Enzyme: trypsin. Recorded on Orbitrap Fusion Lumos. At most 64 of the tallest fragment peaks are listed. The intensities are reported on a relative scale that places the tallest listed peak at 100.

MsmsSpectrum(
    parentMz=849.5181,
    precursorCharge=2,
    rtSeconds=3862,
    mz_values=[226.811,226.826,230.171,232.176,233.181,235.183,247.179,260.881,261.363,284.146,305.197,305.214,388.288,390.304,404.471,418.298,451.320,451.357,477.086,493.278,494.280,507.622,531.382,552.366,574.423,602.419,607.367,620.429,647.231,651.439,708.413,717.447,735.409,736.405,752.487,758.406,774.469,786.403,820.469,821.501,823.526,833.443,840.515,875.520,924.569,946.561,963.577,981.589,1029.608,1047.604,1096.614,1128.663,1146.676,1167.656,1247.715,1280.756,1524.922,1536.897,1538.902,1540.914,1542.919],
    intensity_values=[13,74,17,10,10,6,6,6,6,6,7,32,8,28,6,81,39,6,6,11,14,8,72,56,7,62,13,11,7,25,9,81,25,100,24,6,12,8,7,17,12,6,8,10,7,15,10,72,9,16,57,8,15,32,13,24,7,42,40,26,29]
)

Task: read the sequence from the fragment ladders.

The neutral mass calculated from the precursor m/z 849.5181 and charge 2+ is 1697.022 Da.

From a start of water plus a proton (19.018), the y ions read from the C-terminal end:
y1 451.320: +432.302 = K(+304.21)
y2 552.366: +101.046 = T
y3 651.439: +99.073 = V
y4 752.487: +101.048 = T
y5 823.526: +71.039 = A
y6 924.569: +101.043 = T
y7 981.589: +57.020 = G
y8 1096.614: +115.025 = maybe D
y9 1167.656: +71.042 = A
y10 1280.756: +113.100 = L/I
From the last y ion to the whole peptide (MH+): 417.27 = L/I with the terminal +304.21

The b series goes from the N-terminus, and its starting value is a proton (1.007):
b1 418.298: +417.291 = L/I with the terminal +304.21
b2 531.382: +113.084 = L/I
b3 602.419: +71.037 = A
b4 717.447: +115.028 = maybe D
b5 774.469: +57.022 = G
b6 875.520: +101.051 = T
b7 946.561: +71.041 = A
b8 1047.604: +101.043 = T
b9 1146.676: +99.072 = V
b10 1247.715: +101.039 = T
From the end of the b ladder to the whole peptide (MH+, less water): 432.30 = K(+304.21)

Partial sequence: [TMTpro]-LLA[gap 115.028]GTATVTK[TMTpro]. Leu and Ile weigh the same, so both are written L.

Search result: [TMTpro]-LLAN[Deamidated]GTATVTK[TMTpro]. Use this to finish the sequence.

115.028 Da is N[Deamidated], whose residues add up to 115.027.
Total: 1697.022 Da calculated, 1697.022 Da from the precursor.

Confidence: near certain
Peak identities:
* 451.320 = y1
* 552.366 = y2
* 651.439 = y3
* 752.487 = y4
* 823.526 = y5
* 924.569 = y6
* 981.589 = y7
* 1096.614 = y8
* 1167.656 = y9
* 1280.756 = y10
* 418.298 = b1
* 531.382 = b2
* 602.419 = b3
* 717.447 = b4
* 774.469 = b5
* 875.520 = b6
* 946.561 = b7
* 1047.604 = b8
* 1146.676 = b9
* 1247.715 = b10
* 963.577 = y7-H2O
* 1029.608 = b8-H2O
* 1128.663 = b9-H2O
* 390.304 = a1
* 574.423 = a3
* 840.515 = precursor-H2O++
* 305.214 = cleaved tag